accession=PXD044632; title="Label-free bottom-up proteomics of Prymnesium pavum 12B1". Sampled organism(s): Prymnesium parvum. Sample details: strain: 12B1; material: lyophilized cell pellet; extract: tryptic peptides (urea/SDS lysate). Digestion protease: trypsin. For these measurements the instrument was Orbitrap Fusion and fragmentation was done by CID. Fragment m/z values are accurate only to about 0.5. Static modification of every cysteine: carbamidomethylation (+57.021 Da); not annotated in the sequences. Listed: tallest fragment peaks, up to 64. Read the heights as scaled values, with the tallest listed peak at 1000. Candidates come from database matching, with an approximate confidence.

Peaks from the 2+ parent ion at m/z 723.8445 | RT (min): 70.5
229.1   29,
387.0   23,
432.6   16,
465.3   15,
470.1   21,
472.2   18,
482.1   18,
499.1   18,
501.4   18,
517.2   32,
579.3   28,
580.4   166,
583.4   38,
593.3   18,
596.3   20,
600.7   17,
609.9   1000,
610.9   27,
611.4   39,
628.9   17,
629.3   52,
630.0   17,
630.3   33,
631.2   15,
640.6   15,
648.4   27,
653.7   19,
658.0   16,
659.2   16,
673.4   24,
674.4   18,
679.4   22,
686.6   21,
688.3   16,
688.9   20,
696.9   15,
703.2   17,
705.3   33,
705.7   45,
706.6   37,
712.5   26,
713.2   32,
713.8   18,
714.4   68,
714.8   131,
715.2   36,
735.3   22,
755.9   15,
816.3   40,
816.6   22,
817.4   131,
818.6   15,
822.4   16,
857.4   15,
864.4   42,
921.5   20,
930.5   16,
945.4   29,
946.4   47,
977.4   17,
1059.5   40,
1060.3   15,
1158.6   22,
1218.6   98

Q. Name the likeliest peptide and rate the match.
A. VEPGSLESMENVR, probability 99%

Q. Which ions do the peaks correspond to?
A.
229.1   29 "b2",
387.0   23 "?",
432.6   16 "?",
465.3   15 "?",
470.1   21 "b5",
472.2   18 "?",
482.1   18 "?",
499.1   18 "?",
501.4   18 "?",
517.2   32 "y4",
579.3   28 "?",
580.4   166 "?",
583.4   38 "b6",
593.3   18 "?",
596.3   20 "?",
600.7   17 "?",
609.9   1000 "y11^2+",
610.9   27 "?",
611.4   39 "?",
628.9   17 "?",
629.3   52 "?",
630.0   17 "?",
630.3   33 "?",
631.2   15 "?",
640.6   15 "?",
648.4   27 "y5",
653.7   19 "?",
658.0   16 "?",
659.2   16 "?",
673.4   24 "?",
674.4   18 "?",
679.4   22 "?",
686.6   21 "?",
688.3   16 "?",
688.9   20 "?",
696.9   15 "?",
703.2   17 "?",
705.3   33 "?",
705.7   45 "?",
706.6   37 "?",
712.5   26 "b7",
713.2   32 "?",
713.8   18 "?",
714.4   68 "?",
714.8   131 "precursor-18^2+",
715.2   36 "?",
735.3   22 "y6",
755.9   15 "?",
816.3   40 "?",
816.6   22 "?",
817.4   131 "?",
818.6   15 "?",
822.4   16 "?",
857.4   15 "?",
864.4   42 "y7",
921.5   20 "?",
930.5   16 "?",
945.4   29 "?",
946.4   47 "?",
977.4   17 "?",
1059.5   40 "b10",
1060.3   15 "b10 M+1",
1158.6   22 "?",
1218.6   98 "y11"

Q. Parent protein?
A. WW domain-containing protein (AB1Y20_010417, A0AB34IRE8), residues 1126 to 1138.